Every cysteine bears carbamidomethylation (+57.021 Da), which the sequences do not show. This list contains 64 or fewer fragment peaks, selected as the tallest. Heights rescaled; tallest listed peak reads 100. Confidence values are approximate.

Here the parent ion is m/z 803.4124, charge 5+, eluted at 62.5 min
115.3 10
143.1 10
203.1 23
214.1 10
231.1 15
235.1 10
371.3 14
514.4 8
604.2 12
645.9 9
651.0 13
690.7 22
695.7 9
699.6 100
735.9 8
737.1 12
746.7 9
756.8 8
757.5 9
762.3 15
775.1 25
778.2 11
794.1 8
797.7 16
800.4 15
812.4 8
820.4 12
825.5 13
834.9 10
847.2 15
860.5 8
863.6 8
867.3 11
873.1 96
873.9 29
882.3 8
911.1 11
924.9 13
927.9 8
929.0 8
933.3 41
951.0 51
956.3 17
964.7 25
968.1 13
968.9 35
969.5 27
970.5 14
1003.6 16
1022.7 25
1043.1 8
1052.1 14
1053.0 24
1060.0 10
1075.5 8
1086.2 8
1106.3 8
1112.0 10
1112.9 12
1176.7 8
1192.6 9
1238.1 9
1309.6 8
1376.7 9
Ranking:
#1 AAAAGPLKGVLGVTDRPNVSIDFNHDPHSSTFHLDQTK [highly likely]
PTMs: none; Formula: C176H274N52O56; Bond coverage: 13 of 37; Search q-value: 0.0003; Neutral mass: 4012.026 Da; Order not shown by the fragments: A4-P6, L7-K8, G9-V10, L11-D22, S29-F32, H33-K38
Assignments:
115.3 10 n/a
143.1 10 b2
203.1 23 n/a
214.1 10 b3
231.1 15 y2-NH3
235.1 10 n/a
371.3 14 y6 2+
514.4 8 n/a
604.2 12 y5 or b14 2+
645.9 9 n/a
651.0 13 y11 2+
690.7 22 n/a
695.7 9 n/a
699.6 100 y12 2+
735.9 8 n/a
737.1 12 n/a
746.7 9 n/a
756.8 8 y13 2+
757.5 9 n/a
762.3 15 n/a
775.1 25 n/a
778.2 11 n/a
794.1 8 n/a
797.7 16 n/a
800.4 15 n/a
812.4 8 n/a
820.4 12 n/a
825.5 13 y14 2+
834.9 10 n/a
847.2 15 n/a
860.5 8 n/a
863.6 8 n/a
867.3 11 n/a
873.1 96 b26 3+
873.9 29 n/a
882.3 8 y15 2+
911.1 11 n/a
924.9 13 n/a
927.9 8 n/a
929.0 8 b20-H2O 2+
933.3 41 n/a
951.0 51 b28 3+
956.3 17 n/a
964.7 25 n/a
968.1 13 n/a
968.9 35 n/a
969.5 27 n/a
970.5 14 n/a
1003.6 16 n/a
1022.7 25 n/a
1043.1 8 n/a
1052.1 14 b22 2+
1053.0 24 n/a
1060.0 10 y28 3+
1075.5 8 n/a
1086.2 8 n/a
1106.3 8 n/a
1112.0 10 y30 3+
1112.9 12 n/a
1176.7 8 n/a
1192.6 9 y32 3+
1238.1 9 n/a
1309.6 8 n/a
1376.7 9 n/a

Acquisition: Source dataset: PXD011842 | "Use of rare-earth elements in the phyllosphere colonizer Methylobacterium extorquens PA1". Species: Methylorubrum extorquens PA1. Digestion was done with trypsin. Instrument used: Orbitrap Fusion. Fragmentation used: HCD. MS2 resolution: low (0.5 m/z tolerance).